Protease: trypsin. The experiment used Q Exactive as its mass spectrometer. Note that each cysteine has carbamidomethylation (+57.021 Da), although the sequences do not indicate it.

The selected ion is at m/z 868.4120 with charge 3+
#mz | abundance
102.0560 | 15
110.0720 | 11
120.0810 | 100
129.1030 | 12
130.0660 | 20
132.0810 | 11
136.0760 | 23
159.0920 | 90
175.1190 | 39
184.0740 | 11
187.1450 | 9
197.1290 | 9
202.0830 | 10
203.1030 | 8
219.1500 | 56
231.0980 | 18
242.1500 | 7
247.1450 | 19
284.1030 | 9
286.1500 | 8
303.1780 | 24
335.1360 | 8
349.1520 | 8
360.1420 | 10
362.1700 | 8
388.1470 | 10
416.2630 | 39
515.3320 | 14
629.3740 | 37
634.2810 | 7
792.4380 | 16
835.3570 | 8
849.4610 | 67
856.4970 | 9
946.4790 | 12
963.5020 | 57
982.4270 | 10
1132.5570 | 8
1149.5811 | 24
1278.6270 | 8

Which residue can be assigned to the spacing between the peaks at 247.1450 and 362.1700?
The spacing comes out at 115.0250. That corresponds to aspartate (D), residue mass 115.0269.

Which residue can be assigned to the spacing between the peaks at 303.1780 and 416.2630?
That is a gap of 113.0850, so it matches leucine or isoleucine (L/I) (residue mass 113.0841).

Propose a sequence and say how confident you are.
FVDSNASNFLTEEWNGYNVLQR
Confidence: confident

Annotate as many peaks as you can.
175.1190 [y1] | 303.1780 [y2] | 416.2630 [y3] | 515.3320 [y4] | 629.3740 [y5] | 792.4380 [y6] | 849.4610 [y7] | 963.5020 [y8] | 1149.5811 [y9] | 1278.6270 [y10] | 247.1450 [b2] | 362.1700 [b3] | 634.2810 [b6] | 835.3570 [b8] | 982.4270 [b9] | 286.1500 [y2-NH3] | 946.4790 [y8-NH3] | 1132.5570 [y9-NH3] | 219.1500 [a2] | 184.0740 [internal-SN-H2O] | 202.0830 [internal-SN] | 203.1030 [internal-TE-CO] | 231.0980 [internal-TE] | 242.1500 [internal-LQ] | 335.1360 [internal-NGY] | 349.1520 [internal-SNF] | 360.1420 [internal-TEE] | 388.1470 [internal-DSNA] | 102.0560 [immonium E] | 120.0810 [immonium F] | 136.0760 [immonium Y] | 159.0920 [immonium W]

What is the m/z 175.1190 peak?
The signal at m/z 175.1190 corresponds to y1, namely the last residue (R), charge 1+.

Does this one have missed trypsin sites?
Zero.

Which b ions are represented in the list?
b2, b3, b6, b8 and b9.

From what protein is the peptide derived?
NADH-ubiquinone oxidoreductase 78 kDa subunit, mitochondrial (nuo78, P24918), residues 503 to 524.